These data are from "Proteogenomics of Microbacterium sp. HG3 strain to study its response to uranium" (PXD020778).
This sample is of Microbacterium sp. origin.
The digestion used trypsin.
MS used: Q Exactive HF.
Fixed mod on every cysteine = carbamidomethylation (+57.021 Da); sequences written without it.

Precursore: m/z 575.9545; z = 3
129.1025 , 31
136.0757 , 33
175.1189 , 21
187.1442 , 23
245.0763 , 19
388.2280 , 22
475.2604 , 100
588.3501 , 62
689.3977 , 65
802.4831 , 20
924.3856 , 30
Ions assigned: y1 at 175.12, internal DE at 245.08, y4 at 388.23, y5 at 475.26, y6 at 588.35, y7 at 689.40, y8 at 802.48, b7 at 924.39
Peptide matches:
1. M[Oxidation]KFEQDELTISGGVR [90%]
Mods: oxidation on M1
Calculated mass: 1724.8403 Da
Bond coverage: 6 of 14
Measured neutral mass: 1724.842 Da
Order not shown by the fragments: M1-E7, G12-V14